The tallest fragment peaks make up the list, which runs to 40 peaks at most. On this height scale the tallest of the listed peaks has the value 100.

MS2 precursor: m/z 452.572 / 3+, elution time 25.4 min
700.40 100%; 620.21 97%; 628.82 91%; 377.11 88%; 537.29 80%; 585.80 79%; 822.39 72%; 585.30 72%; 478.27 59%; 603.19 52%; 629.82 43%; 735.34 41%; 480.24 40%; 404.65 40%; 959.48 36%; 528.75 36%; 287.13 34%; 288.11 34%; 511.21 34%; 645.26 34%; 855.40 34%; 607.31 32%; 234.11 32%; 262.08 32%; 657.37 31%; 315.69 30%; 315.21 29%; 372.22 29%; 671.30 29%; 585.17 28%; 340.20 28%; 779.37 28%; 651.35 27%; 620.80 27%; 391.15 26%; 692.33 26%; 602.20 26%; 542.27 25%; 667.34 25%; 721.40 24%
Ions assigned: 315.21 -> y3, 478.27 -> y4, 480.24 -> y8++, 585.30 -> y10++, 585.80 -> y10++ isotope, 607.31 -> y5, 628.82 -> y11++, 822.39 -> y7, 959.48 -> y8
ID: VSPLHTNEYPAK
Confidence in the match: almost certain
Calculated monoisotopic mass: 1354.6881 Da | Matched intensity: 30% | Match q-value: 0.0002 | From protein: dTDP-4-dehydrorhamnose reductase (rfbD, A0A5C6LEB1) | Taxon: Phocaeicola dorei | Measured neutral mass: 1354.694 Da | Residues whose order the peaks leave open: P3-L4, T6-N7, P10-K12

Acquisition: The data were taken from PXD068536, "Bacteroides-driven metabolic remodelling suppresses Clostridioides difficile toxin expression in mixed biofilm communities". The sample was taken from Phocaeicola dorei CL02T00C15. Recorded for this sample: strain: CL02T00C15; medium: SAB+ broth. The protease used was trypsin. The instrument in this experiment was timsTOF Pro.